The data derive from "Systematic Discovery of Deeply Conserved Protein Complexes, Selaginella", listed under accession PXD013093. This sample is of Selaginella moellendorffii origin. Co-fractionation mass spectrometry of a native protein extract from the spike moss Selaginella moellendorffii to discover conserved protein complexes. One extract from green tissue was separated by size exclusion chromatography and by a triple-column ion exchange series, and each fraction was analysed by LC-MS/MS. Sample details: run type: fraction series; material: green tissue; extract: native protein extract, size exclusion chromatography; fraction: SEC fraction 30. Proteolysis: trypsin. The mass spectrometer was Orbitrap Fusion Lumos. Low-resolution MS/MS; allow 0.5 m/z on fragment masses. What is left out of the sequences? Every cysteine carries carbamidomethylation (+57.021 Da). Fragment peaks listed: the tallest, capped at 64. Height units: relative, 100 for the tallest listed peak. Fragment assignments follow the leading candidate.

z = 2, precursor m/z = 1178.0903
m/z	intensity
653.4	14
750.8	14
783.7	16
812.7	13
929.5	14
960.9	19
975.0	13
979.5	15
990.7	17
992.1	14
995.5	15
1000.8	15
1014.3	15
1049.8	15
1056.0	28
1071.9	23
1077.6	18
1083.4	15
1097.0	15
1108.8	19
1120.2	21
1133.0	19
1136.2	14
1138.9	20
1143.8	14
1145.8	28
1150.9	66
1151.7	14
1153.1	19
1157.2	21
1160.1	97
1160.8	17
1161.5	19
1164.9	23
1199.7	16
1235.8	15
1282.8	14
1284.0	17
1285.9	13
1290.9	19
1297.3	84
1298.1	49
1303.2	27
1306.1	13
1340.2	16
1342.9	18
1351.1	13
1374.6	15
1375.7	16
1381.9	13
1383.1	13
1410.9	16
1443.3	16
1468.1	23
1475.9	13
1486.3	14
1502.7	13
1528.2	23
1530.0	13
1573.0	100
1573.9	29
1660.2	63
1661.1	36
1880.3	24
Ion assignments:
y(13) 1573.0
y(14) 1660.2
y(14) M+1 1661.1
y(9) 1071.9
b(12)-H2O 1138.9
y(10) 1199.7
b(9) 783.7
y(8) 1000.8
y(5) 653.4
y(12) 1475.9
Shortlist:
1. AIAAAVAQSPEFQAFAEDIFMK (prob. 99%)
PTMs: none
Formula: C108H163N25O32S
Calculated monoisotopic mass: 2354.1617 Da
Error: +1.9 ppm
Bonds covered: 7 of 21
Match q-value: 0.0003
Neutral mass: 2354.166 Da
Residues whose order the peaks leave open: A1-Q8, E11-F12, F15-E17, D18-K22